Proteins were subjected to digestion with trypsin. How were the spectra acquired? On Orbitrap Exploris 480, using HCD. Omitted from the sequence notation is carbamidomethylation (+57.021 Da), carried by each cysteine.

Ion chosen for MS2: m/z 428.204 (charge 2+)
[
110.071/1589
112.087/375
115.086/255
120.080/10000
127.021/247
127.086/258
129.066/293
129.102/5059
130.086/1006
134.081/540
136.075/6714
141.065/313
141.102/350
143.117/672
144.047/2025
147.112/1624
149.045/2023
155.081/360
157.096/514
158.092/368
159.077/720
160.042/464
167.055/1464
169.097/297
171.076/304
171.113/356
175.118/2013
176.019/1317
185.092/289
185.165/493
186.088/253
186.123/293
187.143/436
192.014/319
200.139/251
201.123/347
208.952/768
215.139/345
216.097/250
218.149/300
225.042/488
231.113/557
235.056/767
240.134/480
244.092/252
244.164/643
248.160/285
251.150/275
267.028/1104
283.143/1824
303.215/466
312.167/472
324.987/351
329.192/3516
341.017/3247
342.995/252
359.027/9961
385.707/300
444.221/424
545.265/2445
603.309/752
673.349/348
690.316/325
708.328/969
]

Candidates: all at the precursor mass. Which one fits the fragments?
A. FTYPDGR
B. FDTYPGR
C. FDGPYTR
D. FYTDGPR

Answer: D
Matched ions (b and y): 3 for A, 3 for B, 2 for C and 5 for D.

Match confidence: firm, 98%
Interpreted peaks: y1 = 175.118 | y3 = 329.192 | y4 = 444.221 | y5 = 545.265 | y6 = 708.328 | y1-NH3 = 158.092 | y3-NH3 = 312.167 | y6-H2O = 690.316 | a2 = 283.143 | imm R-NH3 = 112.087 | imm F = 120.080 | imm Y = 136.075